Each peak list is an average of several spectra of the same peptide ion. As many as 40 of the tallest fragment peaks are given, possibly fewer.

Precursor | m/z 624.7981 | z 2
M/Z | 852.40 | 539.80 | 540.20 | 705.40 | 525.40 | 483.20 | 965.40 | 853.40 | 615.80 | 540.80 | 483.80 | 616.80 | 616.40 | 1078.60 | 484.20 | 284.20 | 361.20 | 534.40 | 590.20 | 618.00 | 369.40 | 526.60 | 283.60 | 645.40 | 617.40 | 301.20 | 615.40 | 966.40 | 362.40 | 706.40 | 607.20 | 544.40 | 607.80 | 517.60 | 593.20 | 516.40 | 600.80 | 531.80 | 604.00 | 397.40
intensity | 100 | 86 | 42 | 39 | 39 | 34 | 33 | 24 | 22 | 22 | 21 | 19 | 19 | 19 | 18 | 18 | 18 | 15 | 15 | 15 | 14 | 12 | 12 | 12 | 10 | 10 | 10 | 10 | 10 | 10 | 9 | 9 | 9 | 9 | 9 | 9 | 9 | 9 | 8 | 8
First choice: AVLIM[Oxidation]DNDGER (0.99)
Mods: oxidation on M5 | Chemical formula: C50H85N15O20S | Matched intensity: 56% | Residues whose order the peaks leave open: A1-V2, N7-D8, G9-R11
Annotation:
  284.20 b3
  361.20 y3
  369.40 a4
  397.40 b4
  483.20 y8++
  539.80 y9++
  544.40 b5
  590.20 y5
  615.80 prec-H2O++
  705.40 y6
  706.40 y6 13C
  852.40 y7
  853.40 y7 13C
  965.40 y8
  966.40 y8 13C
  1078.60 y9

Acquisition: Species of origin: Danio rerio. Fragmented using CID. MS2 resolution: low (0.5 m/z tolerance).